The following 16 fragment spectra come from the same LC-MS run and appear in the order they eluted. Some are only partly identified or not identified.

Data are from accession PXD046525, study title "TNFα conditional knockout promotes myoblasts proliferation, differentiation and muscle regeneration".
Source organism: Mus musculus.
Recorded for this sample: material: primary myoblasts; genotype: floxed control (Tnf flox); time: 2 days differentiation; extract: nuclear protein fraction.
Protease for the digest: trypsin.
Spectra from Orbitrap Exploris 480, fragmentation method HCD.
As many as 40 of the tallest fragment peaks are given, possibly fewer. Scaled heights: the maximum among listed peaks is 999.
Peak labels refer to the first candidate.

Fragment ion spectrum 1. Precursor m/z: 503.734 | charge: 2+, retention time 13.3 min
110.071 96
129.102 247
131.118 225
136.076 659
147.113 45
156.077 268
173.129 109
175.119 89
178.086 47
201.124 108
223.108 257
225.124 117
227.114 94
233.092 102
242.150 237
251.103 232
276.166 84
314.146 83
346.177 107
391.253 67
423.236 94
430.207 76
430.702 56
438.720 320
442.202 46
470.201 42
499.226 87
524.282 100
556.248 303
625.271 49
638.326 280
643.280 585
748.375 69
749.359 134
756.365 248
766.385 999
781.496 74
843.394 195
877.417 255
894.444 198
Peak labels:
imm(H)	110.071
imm(Y)	136.076
y1	156.077
int SL-28	173.129
int SL	201.124
a2	223.108
y2	227.114
b2-18	233.092
b2	251.103
y3	314.146
b3-18	346.177
y5	442.202
y6	499.226
y7	556.248
y8-18	625.271
y8	643.280
y9	756.365
y10	843.394
Top candidate: YSLSGGGASAH (confident)
Modified residues: none
Intensity explained: 48%
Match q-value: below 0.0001
Protein's organism: Mus musculus
Neutral mass: 1005.453 Da
Residues whose order the peaks leave open: G7-A8
Likely co-fragmented peptide: IQQNTFTR, 2+, precursor 504.27. Ions: y1 175.119, b2 242.150, y2 276.166, y3 423.236, y4 524.282, y5 638.326, y6 766.385, y7 894.444

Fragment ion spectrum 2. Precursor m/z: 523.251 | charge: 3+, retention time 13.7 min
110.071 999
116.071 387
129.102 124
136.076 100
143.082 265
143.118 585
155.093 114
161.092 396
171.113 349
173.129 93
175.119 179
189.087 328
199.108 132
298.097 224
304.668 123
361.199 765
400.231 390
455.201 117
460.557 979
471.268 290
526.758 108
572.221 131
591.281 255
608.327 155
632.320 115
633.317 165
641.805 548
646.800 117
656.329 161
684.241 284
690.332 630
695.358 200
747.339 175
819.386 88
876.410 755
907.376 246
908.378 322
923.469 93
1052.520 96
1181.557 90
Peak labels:
imm(H)	110.071
a2	161.092
int TP-28	171.113
y1	175.119
b2	189.087
int TP	199.108
y5^2+	304.668
y3	400.231
y12^3+	460.557
y4	471.268
y9^2+	526.758
int PTEED	572.221
y10^2+	591.281
y5	608.327
y11^2+	641.805
y12^2+	690.332
y6	695.358
y8	923.469
y9	1052.520
y10	1181.557
Top candidate: STPTEEDLSHAPQR (confident)
Modified residues: none
Intensity explained: 55%
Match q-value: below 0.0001
Protein's organism: Mus musculus
Neutral mass: 1566.731 Da
Residues whose order the peaks leave open: S1-T2, D7-L8, P12-Q13

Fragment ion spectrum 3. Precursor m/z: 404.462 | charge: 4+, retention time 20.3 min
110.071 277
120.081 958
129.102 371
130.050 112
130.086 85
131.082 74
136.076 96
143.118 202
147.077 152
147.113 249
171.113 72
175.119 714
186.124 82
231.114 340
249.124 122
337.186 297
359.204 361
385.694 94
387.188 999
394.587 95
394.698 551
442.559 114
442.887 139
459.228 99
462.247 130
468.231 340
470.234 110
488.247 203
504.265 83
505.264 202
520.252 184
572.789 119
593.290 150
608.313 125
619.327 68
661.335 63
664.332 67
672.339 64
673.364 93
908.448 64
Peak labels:
imm(H)	110.071
y1-17	130.050
a2	131.082
y1	147.077
y9^2+	504.265
y14^3+	505.264
y10^2+	572.789
b6	608.313
y12^2+	672.339
y8	908.448
Top candidate: TGLQAHVWRPGAGHQ (fairly confident)
Modified residues: none
Intensity explained: 15%
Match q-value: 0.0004
Protein's organism: Mus musculus
Neutral mass: 1613.819 Da
Residues whose order the peaks leave open: G2-L3, Q4-A5, W8-H14

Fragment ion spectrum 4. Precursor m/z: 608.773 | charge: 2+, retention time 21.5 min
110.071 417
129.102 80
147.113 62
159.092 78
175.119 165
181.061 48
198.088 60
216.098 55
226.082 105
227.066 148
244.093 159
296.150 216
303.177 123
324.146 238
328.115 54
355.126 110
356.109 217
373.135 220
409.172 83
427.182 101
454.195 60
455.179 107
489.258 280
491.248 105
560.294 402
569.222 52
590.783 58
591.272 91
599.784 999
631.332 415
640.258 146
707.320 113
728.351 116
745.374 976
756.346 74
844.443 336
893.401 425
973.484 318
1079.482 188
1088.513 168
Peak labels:
imm(H)	110.071
y1-18	129.102
y1	147.113
imm(W)	159.092
int SGA-18	198.088
int SGA	216.098
a2	296.150
b2	324.146
y5	491.248
y7	707.320
y8	893.401
y9	1079.482
Top candidate: HWWTDSGAEK (confident)
Modified residues: none
Intensity explained: 25%
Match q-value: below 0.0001
Protein's organism: Mus musculus
Neutral mass: 1215.531 Da
Residues whose order the peaks leave open: T4-D5, S6-E9

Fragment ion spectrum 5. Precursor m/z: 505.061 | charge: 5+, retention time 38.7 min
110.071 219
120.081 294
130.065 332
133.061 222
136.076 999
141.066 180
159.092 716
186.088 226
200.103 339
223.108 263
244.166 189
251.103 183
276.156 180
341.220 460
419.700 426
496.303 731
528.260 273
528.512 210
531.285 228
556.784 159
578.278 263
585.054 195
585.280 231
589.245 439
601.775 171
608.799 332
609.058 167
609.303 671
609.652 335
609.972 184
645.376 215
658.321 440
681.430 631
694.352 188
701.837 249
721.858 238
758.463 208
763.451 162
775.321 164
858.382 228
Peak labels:
imm(H)	110.071
imm(F)	120.081
b2	186.088
y2	244.166
b10-18^2+	531.285
y16^3+	609.303
y17^3+	658.321
y12^2+	721.858
Top candidate: ANLLHFPSAQEEDKERPDVTPK (tentative)
Neutral mass: 2520.269 Da

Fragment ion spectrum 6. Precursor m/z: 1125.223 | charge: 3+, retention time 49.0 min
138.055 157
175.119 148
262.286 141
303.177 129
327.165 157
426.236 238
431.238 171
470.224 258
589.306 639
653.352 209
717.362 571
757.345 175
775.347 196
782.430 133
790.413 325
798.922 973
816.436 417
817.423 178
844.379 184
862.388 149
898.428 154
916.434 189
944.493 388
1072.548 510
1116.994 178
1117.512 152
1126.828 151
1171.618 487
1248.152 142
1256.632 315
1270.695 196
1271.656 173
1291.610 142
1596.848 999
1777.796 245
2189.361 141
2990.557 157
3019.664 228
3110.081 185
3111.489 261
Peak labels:
y1	175.119
y2	303.177
int PTQ	327.165
int VPTQ	426.236
y3	431.238
b5-18	470.224
y5	589.306
y6	717.362
b8-18	757.345
b8	775.347
y14-17^2+	790.413
y14^2+	798.922
y7	816.436
b9-18	844.379
b9	862.388
y8	944.493
y9	1072.548
y10	1171.618
y24-17^2+	1248.152
y24^2+	1256.632
y11	1270.695
y14	1596.848
b19	1777.796
Top candidate: ASETVSEASPSSTASQTGVPTQVVQQVQGTQQR (fairly confident)
Modified residues: none
Intensity explained: 73%
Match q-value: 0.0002
Neutral mass: 3372.647 Da
Residues whose order the peaks leave open: A1-A8, P10-V19, P20-Q22, G29-T30

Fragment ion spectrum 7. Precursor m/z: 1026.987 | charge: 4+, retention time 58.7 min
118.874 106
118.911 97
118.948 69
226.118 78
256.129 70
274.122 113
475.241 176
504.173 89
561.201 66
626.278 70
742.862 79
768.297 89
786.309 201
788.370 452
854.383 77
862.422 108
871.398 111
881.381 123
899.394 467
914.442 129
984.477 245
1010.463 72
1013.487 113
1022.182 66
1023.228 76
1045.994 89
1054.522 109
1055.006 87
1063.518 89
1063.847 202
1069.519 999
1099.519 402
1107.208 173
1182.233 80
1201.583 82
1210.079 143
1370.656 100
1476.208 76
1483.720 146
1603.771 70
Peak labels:
int PQ	226.118
int PAS	256.129
b2	274.122
y4	475.241
b4	504.173
b5	561.201
b7-18	768.297
b7	786.309
y7	788.370
a8	871.398
b8-18	881.381
b8	899.394
y28^3+	984.477
y29^3+	1013.487
y31^3+	1069.519
y10	1099.519
y32^3+	1107.208
y26^2+	1370.656
y28^2+	1476.208
y14	1483.720
y31^2+	1603.771
Top candidate: LC(cam)DDGPQLPASPNPTTTAHLSSHSHPSSIPVDPTDWGGR (fairly confident)
Modified residues: carbamidomethylation on C2
Intensity explained: 70%
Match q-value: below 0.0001
Protein's organism: Mus musculus
Neutral mass: 4103.919 Da
Residues whose order the peaks leave open: L1-C2, P6-Q7, P9-A10, P12-N13, P14-H25, P26-I29, P30-D32, P33-D35, W36-R39

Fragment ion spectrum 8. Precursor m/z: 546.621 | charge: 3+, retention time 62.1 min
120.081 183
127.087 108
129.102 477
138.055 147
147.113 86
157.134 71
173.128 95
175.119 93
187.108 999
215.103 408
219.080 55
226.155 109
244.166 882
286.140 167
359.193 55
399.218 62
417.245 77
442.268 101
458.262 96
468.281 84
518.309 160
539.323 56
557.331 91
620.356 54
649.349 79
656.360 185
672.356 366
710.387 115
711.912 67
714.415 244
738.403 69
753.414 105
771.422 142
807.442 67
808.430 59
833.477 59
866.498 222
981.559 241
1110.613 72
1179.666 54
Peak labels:
imm(F)	120.081
y1	175.119
b2	219.080
y12^2+	710.387
y6	714.415
Top candidate: AM(ox)EGIFMKPSELLR (tentative)
Neutral mass: 1636.841 Da
Likely co-fragmented peptide: DVAIKEPLVDVVDPK, 3+, precursor 546.31. Ions: y1 147.113, b2 215.103, y2 244.166, b3 286.140, y3 359.193, y4 458.262, y5 557.331, b6 656.360, y6 672.356, b7 753.414, y7 771.422, b8 866.498, y9 981.559, b11 1179.666

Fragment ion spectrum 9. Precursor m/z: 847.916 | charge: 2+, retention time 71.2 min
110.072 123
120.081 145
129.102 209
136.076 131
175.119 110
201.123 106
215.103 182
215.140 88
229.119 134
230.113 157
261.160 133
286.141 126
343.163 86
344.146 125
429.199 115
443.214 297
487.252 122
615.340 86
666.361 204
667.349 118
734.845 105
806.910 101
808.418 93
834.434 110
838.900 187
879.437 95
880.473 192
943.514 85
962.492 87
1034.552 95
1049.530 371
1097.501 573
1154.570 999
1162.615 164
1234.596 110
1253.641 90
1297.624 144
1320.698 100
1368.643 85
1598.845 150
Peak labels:
imm(F)	120.081
y1	175.119
y4-17	429.199
y7	834.434
parent-18^2+	838.900
y8	962.492
y9	1049.530
y10	1162.615
Top candidate: QM(ox)EQISQFLQAAER (fairly confident)
Modified residues: oxidation on M2
Intensity explained: 19%
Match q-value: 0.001
Protein's organism: Mus musculus
Neutral mass: 1693.817 Da
Residues whose order the peaks leave open: Q1-Q4, F8-E13

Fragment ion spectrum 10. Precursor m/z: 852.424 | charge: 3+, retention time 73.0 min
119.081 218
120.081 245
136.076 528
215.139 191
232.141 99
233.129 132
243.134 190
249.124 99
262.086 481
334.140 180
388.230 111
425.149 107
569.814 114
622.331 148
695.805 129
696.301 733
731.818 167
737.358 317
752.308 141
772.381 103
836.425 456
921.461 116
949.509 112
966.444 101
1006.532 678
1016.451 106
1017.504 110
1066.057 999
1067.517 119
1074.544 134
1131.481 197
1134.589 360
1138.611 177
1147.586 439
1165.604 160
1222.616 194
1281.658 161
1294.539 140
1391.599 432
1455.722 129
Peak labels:
imm(Y)	136.076
b2	262.086
b3	425.149
y6	752.308
y8	966.444
y19^2+	1066.057
y20^2+	1147.586
Top candidate: TC(cam)YPLESRPTLSLATITDEEMK (tentative)
Neutral mass: 2554.250 Da

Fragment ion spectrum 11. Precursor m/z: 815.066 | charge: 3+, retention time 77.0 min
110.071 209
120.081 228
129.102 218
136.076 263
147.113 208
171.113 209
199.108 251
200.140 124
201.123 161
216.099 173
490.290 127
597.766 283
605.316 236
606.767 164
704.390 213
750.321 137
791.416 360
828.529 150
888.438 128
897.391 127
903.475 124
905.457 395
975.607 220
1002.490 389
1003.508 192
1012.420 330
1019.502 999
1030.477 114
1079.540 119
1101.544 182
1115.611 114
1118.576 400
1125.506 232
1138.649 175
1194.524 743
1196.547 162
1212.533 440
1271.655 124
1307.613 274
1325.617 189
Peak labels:
imm(H)	110.071
imm(F)	120.081
y1-18	129.102
imm(Y)	136.076
y1	147.113
int LS	201.123
b2	216.099
y4	490.290
b10-18^2+	597.766
y5	605.316
b10^2+	606.767
y6	704.390
b6	750.321
y7	791.416
y8-17	888.438
b7	897.391
y8	905.457
b8	1012.420
y9	1019.502
y10-17	1101.544
y10	1118.576
b9	1125.506
b10-18	1194.524
b10	1212.533
b11-18	1307.613
b11	1325.617
Top candidate: SQYAHYFDLSLVNNSVDETLK (confident)
Modified residues: none
Intensity explained: 75%
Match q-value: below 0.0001
Protein's organism: Mus musculus
Neutral mass: 2442.176 Da
Residues whose order the peaks leave open: S1-Q2, Y3-Y6, E18-L20

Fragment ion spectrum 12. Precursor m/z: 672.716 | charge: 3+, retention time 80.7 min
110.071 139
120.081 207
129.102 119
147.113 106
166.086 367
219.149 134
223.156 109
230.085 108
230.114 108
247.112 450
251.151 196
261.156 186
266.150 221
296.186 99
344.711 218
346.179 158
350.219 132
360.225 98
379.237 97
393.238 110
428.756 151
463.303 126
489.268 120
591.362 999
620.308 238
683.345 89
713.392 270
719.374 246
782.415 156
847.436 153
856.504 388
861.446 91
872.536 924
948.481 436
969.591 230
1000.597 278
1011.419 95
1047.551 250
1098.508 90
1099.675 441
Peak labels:
imm(H)	110.071
y1-18	129.102
y1	147.113
a2	223.156
int TQ	230.114
b2	251.151
y2	261.156
int PPA	266.150
b5^2+	296.186
b6^2+	344.711
b3	350.219
y3	360.225
int PPAI	379.237
b7^2+	393.238
b8^2+	428.756
b4	463.303
y4	489.268
b5	591.362
y5	620.308
y13^2+	713.392
y6	719.374
y7	847.436
b8	856.504
y8	948.481
b9	969.591
y9	1047.551
Top candidate: HIVLQPPAIVTQVMEVNK (confident)
Modified residues: none
Intensity explained: 61%
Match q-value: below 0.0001
Protein's organism: Mus musculus
Neutral mass: 2015.126 Da
Residues whose order the peaks leave open: H1-I2

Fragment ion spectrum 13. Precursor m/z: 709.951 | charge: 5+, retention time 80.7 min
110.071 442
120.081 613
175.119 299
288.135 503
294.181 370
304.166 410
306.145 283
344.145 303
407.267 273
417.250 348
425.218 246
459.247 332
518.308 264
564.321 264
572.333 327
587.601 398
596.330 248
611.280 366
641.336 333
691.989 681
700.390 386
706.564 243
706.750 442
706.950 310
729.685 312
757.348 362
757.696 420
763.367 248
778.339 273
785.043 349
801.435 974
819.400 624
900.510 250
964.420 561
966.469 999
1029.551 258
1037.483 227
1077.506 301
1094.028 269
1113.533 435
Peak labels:
imm(H)	110.071
imm(F)	120.081
y1	175.119
int LDD	344.145
y3	459.247
y4	572.333
b15^3+	587.601
b16^3+	611.280
b18^3+	691.989
y5	700.390
b19^3+	729.685
b20^3+	763.367
y6	801.435
y7	900.510
y8	1029.551
b18^2+	1037.483
b19^2+	1094.028
Top candidate: HLNRPTLDDSSEEEHAIEITTQEVTQLFHR (fairly confident)
Modified residues: none
Intensity explained: 43%
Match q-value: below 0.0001
Protein's organism: Mus musculus
Neutral mass: 3544.719 Da
Residues whose order the peaks leave open: H1-H15, I17-E18, T21-Q22, F28-H29

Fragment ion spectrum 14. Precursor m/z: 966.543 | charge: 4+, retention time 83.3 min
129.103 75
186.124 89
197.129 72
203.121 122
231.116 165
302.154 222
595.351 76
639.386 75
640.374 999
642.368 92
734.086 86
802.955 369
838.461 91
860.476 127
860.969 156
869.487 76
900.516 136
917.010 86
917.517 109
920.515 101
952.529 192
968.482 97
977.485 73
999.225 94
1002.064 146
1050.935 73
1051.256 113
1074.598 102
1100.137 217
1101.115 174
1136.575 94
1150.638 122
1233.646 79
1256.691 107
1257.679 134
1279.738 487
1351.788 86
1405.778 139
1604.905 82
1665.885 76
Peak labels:
int GK	186.124
int PV	197.129
a2	203.121
b2	231.116
b3	302.154
y12^2+	640.374
b6	642.368
y15^2+	802.955
y16^2+	860.476
b9	869.487
y8	900.516
y17^2+	917.010
y17^2+ M+1	917.517
y18^2+	952.529
y19^2+	1002.064
y32^3+	1074.598
y24^2+	1256.691
y12	1279.738
b14	1351.788
y15	1604.905
Top candidate: VMAINLAGVGKPSLPSEPVVALDPIDPPGKPEVISVTR (fairly confident)
Modified residues: none
Intensity explained: 64%
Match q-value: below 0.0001
Protein's organism: Mus musculus
Neutral mass: 3862.143 Da
Residues whose order the peaks leave open: V1-M2, I4-L6, A7-V9, G10-L14, P15-V19, P24-D26, P27-K30, P31-R38

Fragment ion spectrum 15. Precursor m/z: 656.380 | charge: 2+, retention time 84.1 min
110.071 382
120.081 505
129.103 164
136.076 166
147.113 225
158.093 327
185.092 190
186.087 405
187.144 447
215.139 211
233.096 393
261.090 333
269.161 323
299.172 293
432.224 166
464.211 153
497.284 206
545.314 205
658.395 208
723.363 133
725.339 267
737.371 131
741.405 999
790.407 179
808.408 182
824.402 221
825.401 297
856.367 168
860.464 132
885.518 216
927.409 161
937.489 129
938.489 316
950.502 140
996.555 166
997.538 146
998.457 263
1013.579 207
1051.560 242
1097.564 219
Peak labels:
y1-17	158.093
b3	299.172
y7	885.518
y8-17	996.555
y8	1013.579
Top candidate: IGQQNEVRVLR (tentative)
Neutral mass: 1310.745 Da

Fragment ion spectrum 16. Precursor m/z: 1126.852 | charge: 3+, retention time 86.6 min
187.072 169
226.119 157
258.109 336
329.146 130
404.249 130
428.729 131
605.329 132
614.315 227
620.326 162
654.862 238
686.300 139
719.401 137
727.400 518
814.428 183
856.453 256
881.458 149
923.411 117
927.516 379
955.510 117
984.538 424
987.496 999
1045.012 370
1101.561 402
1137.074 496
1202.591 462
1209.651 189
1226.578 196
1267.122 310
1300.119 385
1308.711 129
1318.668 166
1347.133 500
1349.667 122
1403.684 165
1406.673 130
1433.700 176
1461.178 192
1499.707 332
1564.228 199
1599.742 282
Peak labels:
b2	187.072
b3	258.109
b4	329.146
b7	686.300
y16^2+	881.458
y9	923.411
y18^2+	987.496
y19^2+	1045.012
y20^2+	1101.561
y21^2+	1137.074
y22^2+	1202.591
y23^2+	1267.122
y24^2+	1347.133
y25^2+	1403.684
y26^2+	1461.178
Top candidate: GEAAEDLC(cam)EMALDPDLLLLRDDGEDEFAGAK (fairly confident)
Modified residues: carbamidomethylation on C8
Intensity explained: 47%
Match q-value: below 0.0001
Protein's organism: Mus musculus
Neutral mass: 3377.534 Da
Residues whose order the peaks leave open: G1-E2, P14-D15, L16-D22, G23-K31